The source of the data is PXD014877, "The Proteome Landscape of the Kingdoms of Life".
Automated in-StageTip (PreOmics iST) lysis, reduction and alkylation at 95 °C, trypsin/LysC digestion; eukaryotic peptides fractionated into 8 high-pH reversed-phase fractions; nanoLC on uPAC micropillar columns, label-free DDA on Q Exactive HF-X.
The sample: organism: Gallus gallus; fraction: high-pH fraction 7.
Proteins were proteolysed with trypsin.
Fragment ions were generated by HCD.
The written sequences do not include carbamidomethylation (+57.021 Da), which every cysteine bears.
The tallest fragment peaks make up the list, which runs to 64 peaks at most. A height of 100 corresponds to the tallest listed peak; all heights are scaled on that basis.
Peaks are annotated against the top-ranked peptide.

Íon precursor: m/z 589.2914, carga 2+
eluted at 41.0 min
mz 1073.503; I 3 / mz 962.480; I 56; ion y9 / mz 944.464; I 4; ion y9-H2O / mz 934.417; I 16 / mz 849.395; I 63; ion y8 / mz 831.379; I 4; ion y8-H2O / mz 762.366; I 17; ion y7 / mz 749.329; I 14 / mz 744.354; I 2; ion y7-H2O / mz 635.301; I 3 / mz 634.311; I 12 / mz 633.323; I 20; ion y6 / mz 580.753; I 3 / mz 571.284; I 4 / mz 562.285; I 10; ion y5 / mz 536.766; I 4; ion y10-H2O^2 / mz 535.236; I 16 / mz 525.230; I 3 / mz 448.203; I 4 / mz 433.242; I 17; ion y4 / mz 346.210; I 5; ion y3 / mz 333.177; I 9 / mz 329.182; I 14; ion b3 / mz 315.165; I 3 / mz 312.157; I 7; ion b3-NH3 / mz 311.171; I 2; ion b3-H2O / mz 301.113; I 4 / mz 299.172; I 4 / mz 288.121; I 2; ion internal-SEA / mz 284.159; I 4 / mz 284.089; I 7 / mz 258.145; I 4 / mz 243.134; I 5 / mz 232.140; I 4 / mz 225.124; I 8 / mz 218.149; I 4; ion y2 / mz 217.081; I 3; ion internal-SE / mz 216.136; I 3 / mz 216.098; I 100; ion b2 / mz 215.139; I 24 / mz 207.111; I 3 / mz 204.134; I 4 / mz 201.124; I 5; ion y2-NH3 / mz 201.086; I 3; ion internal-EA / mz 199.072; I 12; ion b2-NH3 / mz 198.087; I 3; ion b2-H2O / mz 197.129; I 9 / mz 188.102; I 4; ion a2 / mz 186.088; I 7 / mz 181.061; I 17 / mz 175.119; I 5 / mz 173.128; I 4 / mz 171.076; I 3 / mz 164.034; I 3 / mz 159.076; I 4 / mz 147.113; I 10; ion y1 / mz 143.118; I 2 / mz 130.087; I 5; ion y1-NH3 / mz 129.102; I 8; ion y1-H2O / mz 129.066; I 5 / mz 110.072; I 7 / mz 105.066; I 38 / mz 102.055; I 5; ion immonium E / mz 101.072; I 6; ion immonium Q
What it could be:
1. SQLSEAESQAK (fairly high)
Modified residues: none
Share of listed intensity explained: 59%
Bonds covered: 9 of 10
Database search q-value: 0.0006
Order taken from the database: S1-Q2